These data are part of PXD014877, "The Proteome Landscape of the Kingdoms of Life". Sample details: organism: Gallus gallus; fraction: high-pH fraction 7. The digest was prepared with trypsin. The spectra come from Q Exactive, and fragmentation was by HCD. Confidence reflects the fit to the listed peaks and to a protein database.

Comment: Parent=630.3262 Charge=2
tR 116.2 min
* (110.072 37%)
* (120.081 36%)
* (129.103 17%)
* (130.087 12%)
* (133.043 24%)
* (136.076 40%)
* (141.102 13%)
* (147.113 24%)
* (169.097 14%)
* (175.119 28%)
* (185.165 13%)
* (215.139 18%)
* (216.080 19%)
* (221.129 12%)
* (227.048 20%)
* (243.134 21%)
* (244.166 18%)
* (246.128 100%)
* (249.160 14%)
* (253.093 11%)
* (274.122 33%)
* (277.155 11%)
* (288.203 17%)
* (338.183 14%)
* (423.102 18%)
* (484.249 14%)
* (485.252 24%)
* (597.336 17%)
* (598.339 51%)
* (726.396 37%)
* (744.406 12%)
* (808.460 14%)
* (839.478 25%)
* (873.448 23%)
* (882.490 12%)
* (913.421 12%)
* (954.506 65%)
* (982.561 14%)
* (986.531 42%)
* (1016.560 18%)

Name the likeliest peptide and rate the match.
C(cam)IIEFLHAEK
P(correct): 99%

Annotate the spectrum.
| m/z | ion |
|---|---|
| 110.07 | H immonium |
| 120.08 | F immonium |
| 129.10 | y1-H2O |
| 130.09 | y1-NH3 |
| 133.04 | a1 |
| 147.11 | y1 |
| 215.14 | IE-CO internal |
| 243.13 | IE internal |
| 246.13 | a2 |
| 274.12 | b2 |
| 484.25 | y4 |
| 485.25 | y8-NH3²⁺ |
| 597.34 | y5 |
| 726.40 | y6-H2O |
| 744.41 | y6 |
| 873.45 | y7 |
| 986.53 | y8 |

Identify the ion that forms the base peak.
The signal at m/z 246.128 is annotated a2: the first 2 residues (CI), charge 1+, minus CO.

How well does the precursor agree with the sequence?
The calculated value is m/z 630.3263, and the resulting error is -0.1 ppm.